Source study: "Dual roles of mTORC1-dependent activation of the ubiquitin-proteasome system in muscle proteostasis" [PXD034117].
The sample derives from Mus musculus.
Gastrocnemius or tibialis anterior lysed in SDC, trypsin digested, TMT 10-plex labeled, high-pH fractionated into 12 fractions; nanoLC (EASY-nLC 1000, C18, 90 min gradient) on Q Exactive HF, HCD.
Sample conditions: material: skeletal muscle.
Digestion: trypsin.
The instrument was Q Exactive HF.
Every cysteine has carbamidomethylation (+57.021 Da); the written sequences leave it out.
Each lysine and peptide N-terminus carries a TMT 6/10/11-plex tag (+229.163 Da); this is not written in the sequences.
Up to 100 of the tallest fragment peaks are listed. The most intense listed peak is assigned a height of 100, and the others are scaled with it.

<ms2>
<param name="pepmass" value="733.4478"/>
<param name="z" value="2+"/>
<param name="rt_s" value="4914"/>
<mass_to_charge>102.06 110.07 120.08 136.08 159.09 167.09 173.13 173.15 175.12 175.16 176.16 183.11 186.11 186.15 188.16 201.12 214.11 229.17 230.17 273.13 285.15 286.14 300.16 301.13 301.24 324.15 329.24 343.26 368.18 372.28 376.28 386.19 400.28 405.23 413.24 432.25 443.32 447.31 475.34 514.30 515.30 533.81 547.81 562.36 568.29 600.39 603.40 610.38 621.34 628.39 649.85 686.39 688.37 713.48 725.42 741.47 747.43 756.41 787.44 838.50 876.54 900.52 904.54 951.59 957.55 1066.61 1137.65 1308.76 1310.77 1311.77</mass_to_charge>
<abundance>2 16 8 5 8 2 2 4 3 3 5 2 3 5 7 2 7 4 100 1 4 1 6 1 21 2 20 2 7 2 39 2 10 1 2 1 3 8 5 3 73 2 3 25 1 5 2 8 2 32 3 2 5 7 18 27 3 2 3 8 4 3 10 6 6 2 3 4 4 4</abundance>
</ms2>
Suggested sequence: VADLLYWK (0.99)
Calculated mass: 1464.8746 Da
Backbone bonds with an ion: 7 of 7
Source protein: Reticulon-2 (Rtn2, O70622)
Species: Mus musculus
Precursor neutral mass: 1464.881 Da
Residues whose order the peaks leave open: none
Fragment ions: 136.08: immonium Y, 159.09: immonium W, 230.17: cleaved tag, 300.16: int(ADL), 301.24: a1, 329.24: b1, 372.28: a2, 376.28: y1, 400.28: b2, 413.24: int(ADLL), 515.30: b3, 533.81: y6++, 562.36: y2, 600.39: a4, 610.38: b4-H2O, 628.39: b4, 713.48: a5, 725.42: y3, 741.47: b5, 838.50: y4, 876.54: a6, 904.54: b6, 951.59: y5, 1066.61: y6, 1137.65: y7